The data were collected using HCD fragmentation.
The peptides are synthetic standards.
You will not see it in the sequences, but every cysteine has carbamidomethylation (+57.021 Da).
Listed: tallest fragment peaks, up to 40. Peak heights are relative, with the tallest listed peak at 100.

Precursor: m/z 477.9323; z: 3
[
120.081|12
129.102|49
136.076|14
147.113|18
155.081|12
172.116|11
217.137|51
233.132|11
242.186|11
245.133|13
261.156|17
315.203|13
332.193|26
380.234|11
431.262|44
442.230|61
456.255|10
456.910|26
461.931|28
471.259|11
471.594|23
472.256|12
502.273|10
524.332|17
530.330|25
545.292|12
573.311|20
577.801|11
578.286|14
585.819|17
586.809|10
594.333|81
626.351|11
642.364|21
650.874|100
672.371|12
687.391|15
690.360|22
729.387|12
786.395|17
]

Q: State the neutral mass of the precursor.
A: The neutral mass is 1430.775 Da, from (m/z − 1.00728) × 3.

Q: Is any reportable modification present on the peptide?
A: No, none to report.

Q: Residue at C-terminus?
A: Lysine, symbol K.

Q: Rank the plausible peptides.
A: MLKIQQCVVANK
Probability: 99%

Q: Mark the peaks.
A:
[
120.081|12 [?]
129.102|49 [y1-H2O]
136.076|14 [?]
147.113|18 [y1]
155.081|12 [?]
172.116|11 [?]
217.137|51 [a2]
233.132|11 [?]
242.186|11 [int. LK]
245.133|13 [b2]
261.156|17 [y2]
315.203|13 [?]
332.193|26 [y3]
380.234|11 [?]
431.262|44 [y4]
442.230|61 [?]
456.255|10 [?]
456.910|26 [?]
461.931|28 [?]
471.259|11 [?]
471.594|23 [?]
472.256|12 [p-NH3+++]
502.273|10 [?]
524.332|17 [?]
530.330|25 [y5]
545.292|12 [?]
573.311|20 [?]
577.801|11 [?]
578.286|14 [?]
585.819|17 [y10-NH3++]
586.809|10 [?]
594.333|81 [y10++]
626.351|11 [?]
642.364|21 [y11-NH3++]
650.874|100 [y11++]
672.371|12 [?]
687.391|15 [?]
690.360|22 [y6]
729.387|12 [?]
786.395|17 [?]
]

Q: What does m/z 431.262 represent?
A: m/z 431.262 is y4: the last 4 residues (VANK), charge 1+.

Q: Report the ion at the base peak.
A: The peak at m/z 650.874 belongs to y11++, i.e. the last 11 residues (LKIQQCVVANK), charge 2+.